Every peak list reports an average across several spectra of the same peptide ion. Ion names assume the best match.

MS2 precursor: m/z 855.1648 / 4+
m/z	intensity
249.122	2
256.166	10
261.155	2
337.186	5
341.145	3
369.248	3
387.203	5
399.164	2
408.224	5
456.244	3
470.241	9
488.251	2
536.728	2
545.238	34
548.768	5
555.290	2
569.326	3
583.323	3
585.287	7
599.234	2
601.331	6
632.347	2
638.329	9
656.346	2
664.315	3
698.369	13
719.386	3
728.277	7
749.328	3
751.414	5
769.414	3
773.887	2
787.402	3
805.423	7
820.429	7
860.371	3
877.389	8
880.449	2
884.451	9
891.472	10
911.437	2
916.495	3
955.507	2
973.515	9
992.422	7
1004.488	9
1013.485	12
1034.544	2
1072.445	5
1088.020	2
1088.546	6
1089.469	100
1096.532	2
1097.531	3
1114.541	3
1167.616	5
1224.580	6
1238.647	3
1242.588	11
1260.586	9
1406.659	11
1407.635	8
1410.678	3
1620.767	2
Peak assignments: 261.155 (y2+), 749.328 (y6+), 877.389 (y7+), 992.422 (y8+), 1089.469 (y9+), 545.238 (y9++), 1406.659 (y12+), 1620.767 (y14+), 1088.020 (y20++), 256.166 (b3+), 369.248 (b4+), 569.326 (b6+), 698.369 (b7+), 884.451 (b8+), 1013.485 (b9+), 1114.541 (b10+), 860.371 (y7-NH3+), 1072.445 (y9-NH3+), 536.728 (y9-NH3++), 911.437 (y16-NH3++), 1096.532 (b10-H2O+), 249.122 (int. FT), 337.186 (int. PAPA), 341.145 (int. PDQ), 387.203 (int. PAAF), 408.224 (int. PAPAA), 488.251 (int. PAAFT), 555.290 (int. PAPAAF), 599.234 (int. PDQEE), 601.331 (int. PAAFTL), 728.277 (int. PDQEEE), 1097.531 (b10-H2O+ 13C)
Match: LAAIEAEWETQ[+0.9840]PAPAAFTLFGIPDQEEETNK, probability 95%
Modified residues: deamidation on Q11 | Molecular formula: C154H229N35O53 | Share of listed intensity explained: 63% | From protein: Cytochrome bd-I ubiquinol oxidase subunit 1 (cydA, P0ABJ9)

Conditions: The biological source of the sample is Escherichia coli. Fragmentation: HCD.